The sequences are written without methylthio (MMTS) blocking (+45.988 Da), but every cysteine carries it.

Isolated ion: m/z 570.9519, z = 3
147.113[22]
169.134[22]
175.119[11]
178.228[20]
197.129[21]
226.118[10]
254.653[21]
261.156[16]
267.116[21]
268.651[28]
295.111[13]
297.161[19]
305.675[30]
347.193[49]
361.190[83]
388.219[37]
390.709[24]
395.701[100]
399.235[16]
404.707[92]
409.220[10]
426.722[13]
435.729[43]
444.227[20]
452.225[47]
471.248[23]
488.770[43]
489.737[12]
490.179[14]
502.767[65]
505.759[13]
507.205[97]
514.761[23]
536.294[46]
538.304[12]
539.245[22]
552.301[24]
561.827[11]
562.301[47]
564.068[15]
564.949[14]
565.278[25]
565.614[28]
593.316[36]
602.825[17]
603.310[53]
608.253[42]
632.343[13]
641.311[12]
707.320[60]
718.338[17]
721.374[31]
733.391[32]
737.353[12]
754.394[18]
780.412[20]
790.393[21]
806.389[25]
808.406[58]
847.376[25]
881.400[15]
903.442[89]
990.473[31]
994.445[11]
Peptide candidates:
#1 RELHGQSPVVTPCNK 99%
Modifications: only the fixed ones
Calculated mass: 1709.8341 Da
Error: -0.2 ppm
Backbone bonds with an ion: 11 of 14
Organism: Mus musculus
Residues whose order the peaks leave open: R1-L3, P12-C13
Explained peaks:
y(1)	147.11
PV-CO internal	169.13
PV internal	197.13
y(2)	261.16
b(4)^2	268.65
b(5)^2	297.16
b(6)^2	361.19
b(7)-H2O^2	395.70
b(3)	399.24
b(7)^2	404.71
b(8)-H2O^2	444.23
y(8)^2	452.23
y(4)-NH3	490.18
b(9)^2	502.77
y(4)	507.21
b(4)	536.29
b(10)^2	552.30
p-H2O^3	564.95
p-NH3^3	565.28
p-NH3^3 M+1	565.61
b(5)	593.32
b(11)^2	602.83
y(5)	608.25
y(6)	707.32
b(6)	721.37
a(7)	780.41
b(7)-H2O	790.39
y(7)	806.39
b(7)	808.41
y(8)	903.44
y(9)	990.47
Likely interfering peptide: M[Oxidation]FEDPETTR (2+), giving y(1) 175.12, b(2) 295.11, y(5) 603.31, y(6) 718.34, y(7) 847.38, y(8) 994.45

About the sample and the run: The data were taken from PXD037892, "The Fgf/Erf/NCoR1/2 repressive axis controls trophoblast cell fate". Derived from Mus musculus. Conditions of this sample: strain: TSGFP trophoblast stem cell line; material: trophoblast stem cells; genotype: Tbl1x-3xFlag overexpression; treatment: PD0325901; dose: 3 µM; extract: anti-FLAG co-immunoprecipitation of nuclear extract, on-bead digest; method: Orbitrap Fusion Lumos. Proteins were digested with trypsin. Fragmentation by HCD.